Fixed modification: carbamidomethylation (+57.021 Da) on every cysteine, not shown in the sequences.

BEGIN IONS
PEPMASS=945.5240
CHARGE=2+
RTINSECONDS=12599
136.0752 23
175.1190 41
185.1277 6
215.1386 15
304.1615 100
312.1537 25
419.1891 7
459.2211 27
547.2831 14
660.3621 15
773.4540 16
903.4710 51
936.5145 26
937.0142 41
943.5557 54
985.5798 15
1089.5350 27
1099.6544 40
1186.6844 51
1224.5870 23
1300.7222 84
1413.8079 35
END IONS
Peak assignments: 175.1190 is y1 +R; 304.1615 is y2 +E; 419.1891 is y3 +D; 547.2831 is y4 +K; 660.3621 is y5 +L; 773.4540 is y6 +L; 943.5557 is y8 +GI; 1099.6544 is y10 +GV; 1186.6844 is y11 +S; 1300.7222 is y12 +N; 1413.8079 is y13 +L; 312.1537 is b3-18; 459.2211 is b4-18; 215.1386 is a2; 936.5145 is parent-18^2; 937.0142 is parent-17^2
Top hit: ELSFLNSGVGILLKDER (confidence 99%)
Modifications: none; Error: +4.0 ppm; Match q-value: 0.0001; Precursor neutral mass: 1889.033 Da; Stretches of unproven order: E1-F4, G8-V9, G10-I11

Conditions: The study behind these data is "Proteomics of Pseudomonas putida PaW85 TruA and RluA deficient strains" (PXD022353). Biological source: Pseudomonas putida KT2440. Sample details: strain: PaW85 (KT2440 isogenic); material: whole cells; genotype: wild type; medium: M9 glucose + casamino acids; time: mid-log phase. The peptides result from digestion with trypsin. The mass spectrometer was LTQ Orbitrap XL.